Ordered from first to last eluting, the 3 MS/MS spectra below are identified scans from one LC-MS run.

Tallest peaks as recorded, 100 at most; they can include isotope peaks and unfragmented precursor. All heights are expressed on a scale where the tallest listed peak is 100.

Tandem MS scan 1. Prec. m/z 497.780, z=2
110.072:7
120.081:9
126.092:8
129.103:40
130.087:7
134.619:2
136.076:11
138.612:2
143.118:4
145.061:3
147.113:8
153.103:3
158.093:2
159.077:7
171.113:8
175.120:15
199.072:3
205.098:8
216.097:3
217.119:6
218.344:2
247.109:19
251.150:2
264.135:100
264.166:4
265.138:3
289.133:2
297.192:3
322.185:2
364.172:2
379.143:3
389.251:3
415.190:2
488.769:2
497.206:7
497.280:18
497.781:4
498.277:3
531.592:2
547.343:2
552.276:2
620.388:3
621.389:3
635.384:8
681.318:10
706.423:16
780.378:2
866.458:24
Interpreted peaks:
175.120: y1 +R
389.251: y3 +LT
635.384: y5 +FV
706.423: y6 +A
866.458: y7 +C[+57.0215]
289.133: b2 +KC[+57.0215]
158.093: y1-NH3
488.769: precursor-H2O 2+
497.781: precursor 2+
379.143: C[+57.0215]AF internal
120.081: Imm-F
Suggested sequence: KC[+57.0215]AFVLTR
ID confidence: 99%
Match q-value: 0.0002 | Neutral mass: 993.545 Da

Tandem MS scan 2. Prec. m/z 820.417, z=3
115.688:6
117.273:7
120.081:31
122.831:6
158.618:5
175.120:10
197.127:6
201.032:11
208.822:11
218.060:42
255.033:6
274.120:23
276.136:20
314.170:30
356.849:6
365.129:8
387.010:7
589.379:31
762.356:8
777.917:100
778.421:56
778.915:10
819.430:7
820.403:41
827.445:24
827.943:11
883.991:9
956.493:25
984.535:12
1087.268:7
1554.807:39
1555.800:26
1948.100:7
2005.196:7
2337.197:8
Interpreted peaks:
175.120: y1 +R
589.379: y5
956.493: y8 +HDD
1554.807: y14
777.917: y14 2+
827.445: y15 2+ +V
883.991: y16 2+ +I
218.060: b2 +GC[+57.0215]
365.129: b3 +F
197.127: VP internal
276.136: FQ internal
314.170: AEI internal
120.081: Imm-F
778.421: y14 2+ isotope
778.915: y14 2+ 2nd isotope
827.943: y15 2+ isotope
1555.800: y14 isotope
Suggested sequence: GC[+57.0215]FQAEIVPVTTTVHDDKGTKR
ID confidence: 90%
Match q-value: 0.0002 | Neutral mass: 2458.229 Da

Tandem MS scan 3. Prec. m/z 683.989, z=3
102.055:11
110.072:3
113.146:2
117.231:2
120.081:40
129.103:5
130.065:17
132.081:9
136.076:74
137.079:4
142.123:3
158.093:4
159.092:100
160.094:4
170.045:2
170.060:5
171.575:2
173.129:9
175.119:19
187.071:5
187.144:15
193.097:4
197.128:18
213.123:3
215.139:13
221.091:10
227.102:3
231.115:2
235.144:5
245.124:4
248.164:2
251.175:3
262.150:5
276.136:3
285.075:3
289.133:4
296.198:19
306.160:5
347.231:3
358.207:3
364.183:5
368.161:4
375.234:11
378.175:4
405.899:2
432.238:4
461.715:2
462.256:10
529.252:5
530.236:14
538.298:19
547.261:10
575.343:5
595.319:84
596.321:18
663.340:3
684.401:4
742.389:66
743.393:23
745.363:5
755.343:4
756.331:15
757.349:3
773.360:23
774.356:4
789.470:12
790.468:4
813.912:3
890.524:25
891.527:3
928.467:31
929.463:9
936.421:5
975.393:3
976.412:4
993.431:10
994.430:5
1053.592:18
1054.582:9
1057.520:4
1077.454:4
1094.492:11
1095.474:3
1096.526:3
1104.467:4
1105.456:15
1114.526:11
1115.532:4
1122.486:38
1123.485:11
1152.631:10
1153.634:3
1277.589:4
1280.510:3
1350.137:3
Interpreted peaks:
175.119: y1 +R
262.150: y2 +S
375.234: y3 +L
538.298: y4 +Y
595.319: y5 +G
742.389: y6 +F
928.467: y7 +W
1057.520: y8 +E
529.252: y8 2+
1114.526: y9 +G
1277.589: y10 +Y
276.136: b2 +QF
432.238: b3 +R
547.261: b4 +D
773.360: b6 +PE
936.421: b7 +Y
993.431: b8 +G
1122.486: b9 +E
158.093: y1-NH3
245.124: y2-NH3
358.207: y3-NH3
1096.526: y9-H2O
530.236: b4-NH3
755.343: b6-H2O
756.331: b6-NH3
378.175: b6-H2O 2+
976.412: b8-NH3
1104.467: b9-H2O
1105.456: b9-NH3
745.363: a6
1094.492: a9
187.071: GE internal
193.097: YG-CO internal
221.091: YG internal
227.102: PE internal
364.183: YLS internal
368.161: FGY internal
102.055: Imm-E
120.081: Imm-F
136.076: Imm-Y
159.092: Imm-W
137.079: Imm-Y isotope
160.094: Imm-W isotope
596.321: y5 isotope
743.393: y6 isotope
929.463: y7 isotope
994.430: b8 isotope
1115.532: y9 isotope
1123.485: b9 isotope
Suggested sequence: QFRDPEYGEWFGYLSR
ID confidence: 99%
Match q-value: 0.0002 | Neutral mass: 2048.945 Da
Probable co-eluting peptide: LTVYTTLIDVTK (2+), giving b2 215.139, y3 347.231, y4 462.256, y5 575.343, y7 789.470, y8 890.524

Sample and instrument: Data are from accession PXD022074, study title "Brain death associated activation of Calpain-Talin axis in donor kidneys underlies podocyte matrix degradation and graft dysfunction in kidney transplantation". The sample originates from Homo sapiens. Experimental condition: run type: fraction series; material: kidney cortex biopsy, pooled; fraction: gel slice 15. Proteolytic enzyme: trypsin. The experiment used Q Exactive HF as its mass spectrometer.